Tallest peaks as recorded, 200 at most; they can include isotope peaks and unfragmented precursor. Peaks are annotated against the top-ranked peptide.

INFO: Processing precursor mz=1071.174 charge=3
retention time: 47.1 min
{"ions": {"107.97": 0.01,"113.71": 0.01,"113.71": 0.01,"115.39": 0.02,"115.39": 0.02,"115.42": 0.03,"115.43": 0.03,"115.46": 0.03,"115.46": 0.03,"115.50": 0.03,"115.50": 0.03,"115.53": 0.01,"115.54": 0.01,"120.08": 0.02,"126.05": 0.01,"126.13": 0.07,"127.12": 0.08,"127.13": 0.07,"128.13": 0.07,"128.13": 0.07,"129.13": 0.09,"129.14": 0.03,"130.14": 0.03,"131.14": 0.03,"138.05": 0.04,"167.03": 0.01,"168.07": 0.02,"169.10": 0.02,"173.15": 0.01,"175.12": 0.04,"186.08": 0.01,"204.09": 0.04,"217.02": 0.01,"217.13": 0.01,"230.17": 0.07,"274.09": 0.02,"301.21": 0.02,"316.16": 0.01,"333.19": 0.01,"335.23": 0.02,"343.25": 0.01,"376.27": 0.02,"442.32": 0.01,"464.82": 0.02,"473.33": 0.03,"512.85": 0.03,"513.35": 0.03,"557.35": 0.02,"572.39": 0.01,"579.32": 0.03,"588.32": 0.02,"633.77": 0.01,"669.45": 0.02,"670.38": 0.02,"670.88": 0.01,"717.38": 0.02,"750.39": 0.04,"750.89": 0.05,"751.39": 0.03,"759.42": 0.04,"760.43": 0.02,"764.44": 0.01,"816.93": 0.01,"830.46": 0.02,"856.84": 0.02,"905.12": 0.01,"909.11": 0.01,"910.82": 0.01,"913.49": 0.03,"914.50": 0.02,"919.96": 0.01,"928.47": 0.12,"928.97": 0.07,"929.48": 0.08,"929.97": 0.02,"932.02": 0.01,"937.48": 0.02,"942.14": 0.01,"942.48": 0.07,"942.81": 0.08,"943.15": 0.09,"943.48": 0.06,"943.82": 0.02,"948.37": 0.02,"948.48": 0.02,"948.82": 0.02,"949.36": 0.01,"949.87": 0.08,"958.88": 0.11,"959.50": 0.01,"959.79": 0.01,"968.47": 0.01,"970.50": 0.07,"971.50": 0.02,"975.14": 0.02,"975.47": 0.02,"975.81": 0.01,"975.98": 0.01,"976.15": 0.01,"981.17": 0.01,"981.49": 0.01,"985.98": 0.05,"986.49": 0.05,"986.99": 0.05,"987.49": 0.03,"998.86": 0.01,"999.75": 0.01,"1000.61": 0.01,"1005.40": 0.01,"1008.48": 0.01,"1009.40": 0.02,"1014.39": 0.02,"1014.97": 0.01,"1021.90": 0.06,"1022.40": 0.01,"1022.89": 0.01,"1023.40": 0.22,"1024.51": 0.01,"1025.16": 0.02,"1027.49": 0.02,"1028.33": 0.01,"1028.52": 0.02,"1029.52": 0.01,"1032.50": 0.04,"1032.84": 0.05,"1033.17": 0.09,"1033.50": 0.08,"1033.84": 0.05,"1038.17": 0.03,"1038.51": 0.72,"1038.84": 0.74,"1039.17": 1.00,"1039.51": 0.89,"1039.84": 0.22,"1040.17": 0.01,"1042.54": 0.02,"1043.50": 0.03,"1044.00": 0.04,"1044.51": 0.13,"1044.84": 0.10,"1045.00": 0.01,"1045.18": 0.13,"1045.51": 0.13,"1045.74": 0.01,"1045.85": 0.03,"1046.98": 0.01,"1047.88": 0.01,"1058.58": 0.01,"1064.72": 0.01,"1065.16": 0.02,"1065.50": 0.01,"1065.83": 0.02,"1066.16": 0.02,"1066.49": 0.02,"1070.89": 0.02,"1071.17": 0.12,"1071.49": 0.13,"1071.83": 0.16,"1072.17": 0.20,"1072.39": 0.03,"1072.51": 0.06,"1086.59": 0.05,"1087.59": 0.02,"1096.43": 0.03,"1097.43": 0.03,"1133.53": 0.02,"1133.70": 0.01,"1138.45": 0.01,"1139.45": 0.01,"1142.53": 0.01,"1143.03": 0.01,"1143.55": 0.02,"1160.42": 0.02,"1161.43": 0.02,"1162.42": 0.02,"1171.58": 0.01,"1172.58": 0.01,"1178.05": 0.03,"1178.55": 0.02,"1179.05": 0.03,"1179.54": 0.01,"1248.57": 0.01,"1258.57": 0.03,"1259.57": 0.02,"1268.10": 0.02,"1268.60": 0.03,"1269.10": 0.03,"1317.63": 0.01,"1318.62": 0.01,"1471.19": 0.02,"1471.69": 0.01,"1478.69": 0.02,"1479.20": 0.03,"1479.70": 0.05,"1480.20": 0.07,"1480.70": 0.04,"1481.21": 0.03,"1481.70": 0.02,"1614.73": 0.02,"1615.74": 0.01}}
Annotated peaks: 175.12: y1; 333.19: y3; 579.32: y5; 1086.59: y10; 670.38: y12^2+; 750.39: y13^2+; 928.47: y16^2+; 985.98: y17^2+; 1043.50: y18^2+; 975.14: y23^3+; 759.42: b4; 830.46: b5; 959.50: b6; 316.16: y3-NH3; 919.96: y16-NH3^2+; 1142.53: y20-H3PO4^2+; 1178.05: y21-H3PO4^2+; 942.48: b6-NH3; 1028.52: b7-H3PO4; 1143.55: b8-H3PO4; 1258.57: b9-H3PO4; 1614.73: b12-H3PO4; 1268.10: b20-H3PO4^2+; 1317.63: b21-H3PO4^2+; 1038.51: precursor-H3PO4^3+; 1065.16: precursor-H2O^3+; 1071.17: precursor^3+; 120.08: Imm-F; 230.17: cleaved tag; 126.13: tag reporter; 127.12: tag reporter; 127.13: tag reporter; 128.13: tag reporter; 128.13: tag reporter; 129.13: tag reporter; 129.14: tag reporter; 130.14: tag reporter; 131.14: tag reporter; 670.88: y12^2+ iso1; 750.89: y13^2+ iso1; 751.39: y13^2+ iso2; 760.43: b4 iso1; 928.97: y16^2+ iso1; 929.48: y16^2+ iso2; 929.97: y16^2+ iso3; 943.48: b6-NH3 iso1; 975.47: y23^3+ iso1; 975.81: y23^3+ iso2; 976.15: y23^3+ iso3; 986.49: y17^2+ iso1; 986.99: y17^2+ iso2; 987.49: y17^2+ iso3; 1029.52: b7-H3PO4 iso1; 1038.84: precursor-H3PO4^3+ iso1; 1039.17: precursor-H3PO4^3+ iso2; 1039.51: precursor-H3PO4^3+ iso3; 1044.00: y18^2+ iso1; 1065.50: precursor-H2O^3+ iso1; 1065.83: precursor-H2O^3+ iso2; 1066.16: precursor-H2O^3+ iso3; 1087.59: y10 iso1; 1143.03: y20-H3PO4^2+ iso1; 1178.55: y21-H3PO4^2+ iso1; 1179.05: y21-H3PO4^2+ iso2; 1179.54: y21-H3PO4^2+ iso3; 1259.57: b9-H3PO4 iso1; 1268.60: b20-H3PO4^2+ iso1; 1269.10: b20-H3PO4^2+ iso2; 1615.74: b12-H3PO4 iso1
Suggested sequence: [+42.0106]-MDIK[+229.1629]AES[+79.9663]DDNLEC[+57.0215]PRPAPIEVFASR [99%]
Modified residues: acetylation on the N-terminus, a TMT 6/10/11-plex tag on K4, phosphorylation on S7 and carbamidomethylation on C13
Calculated monoisotopic mass: 3210.4930 Da
Bond coverage: 13 of 24
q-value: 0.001
Protein: Acid-sensing ion channel 1B isoform X2 (asic1b, A0A8M2B8J9)
Stretches of unproven order: M1-D2, I3-K4, N10-E12, P14-R15, P16-E20, V21-F22, A23-S24

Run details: The sample analysed here came from Danio rerio. Liver lysis in 8 M urea, trypsin digestion, TMT labelling and pooling, high-pH reverse-phase fractionation into 6 fractions, IMAC phosphopeptide enrichment; nanoLC (EASY-nLC 1000) Q Exactive Plus DDA, HCD. The proteins had been digested by trypsin. The mass spectrometer used was Q Exactive Plus, with HCD as the fragmentation method.